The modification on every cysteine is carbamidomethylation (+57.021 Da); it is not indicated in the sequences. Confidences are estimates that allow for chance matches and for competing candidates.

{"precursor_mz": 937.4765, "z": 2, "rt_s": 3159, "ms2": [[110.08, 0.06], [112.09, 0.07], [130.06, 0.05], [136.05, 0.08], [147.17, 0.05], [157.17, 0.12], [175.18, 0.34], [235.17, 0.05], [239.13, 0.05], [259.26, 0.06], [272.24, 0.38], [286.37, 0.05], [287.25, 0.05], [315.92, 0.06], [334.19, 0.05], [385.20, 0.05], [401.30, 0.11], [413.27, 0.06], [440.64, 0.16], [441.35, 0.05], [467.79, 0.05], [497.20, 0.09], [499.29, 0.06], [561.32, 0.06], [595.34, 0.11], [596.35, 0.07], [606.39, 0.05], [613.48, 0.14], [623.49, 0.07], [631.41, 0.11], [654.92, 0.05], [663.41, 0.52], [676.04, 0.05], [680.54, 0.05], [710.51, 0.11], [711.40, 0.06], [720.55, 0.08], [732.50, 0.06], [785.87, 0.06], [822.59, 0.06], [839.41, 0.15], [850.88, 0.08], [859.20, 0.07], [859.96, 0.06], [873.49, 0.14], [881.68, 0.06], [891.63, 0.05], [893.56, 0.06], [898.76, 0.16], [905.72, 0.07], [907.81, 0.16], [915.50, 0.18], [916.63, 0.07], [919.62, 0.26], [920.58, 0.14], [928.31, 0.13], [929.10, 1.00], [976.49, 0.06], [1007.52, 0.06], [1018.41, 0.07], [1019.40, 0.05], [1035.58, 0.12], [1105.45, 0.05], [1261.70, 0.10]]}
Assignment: RFYGVQFHPEVTHTR
Confidence: 0.99
Mods: none
Monoisotopic mass: 1872.9383 Da
Error: +0.1 ppm
Explained intensity: 27%
Bond coverage: 8 of 14
Residues the ladder does not order: R1-F2, Y3-G4, Q6-F7, P9-E10, V11-T12, H13-T14
Peak labels:
110.08,imm(H)
136.05,imm(Y)
157.17,y1-H2O
175.18,y1
259.26,y2-NH3
286.37,b2-H2O
413.27,y3
595.34,a5 or y5-H2O
606.39,b5-NH3
613.48,y5
623.49,b5
631.41,b10²⁺
676.04,y11²⁺
785.87,y13²⁺
839.41,y7
928.31,precursor-H2O²⁺
976.49,y8
1035.58,b8
1261.70,b10

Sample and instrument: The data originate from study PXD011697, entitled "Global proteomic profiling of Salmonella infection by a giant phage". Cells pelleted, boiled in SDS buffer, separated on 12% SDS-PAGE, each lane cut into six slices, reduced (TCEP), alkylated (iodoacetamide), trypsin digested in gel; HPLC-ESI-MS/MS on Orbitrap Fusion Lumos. Recorded for this sample: organism: Salmonella enterica serovar Typhimurium; material: cells; medium: M9CA medium with glucose. The peptides come from proteins digested with trypsin. The spectra were recorded on Orbitrap Fusion Lumos. The fragment scans are low resolution (about ±0.5 m/z).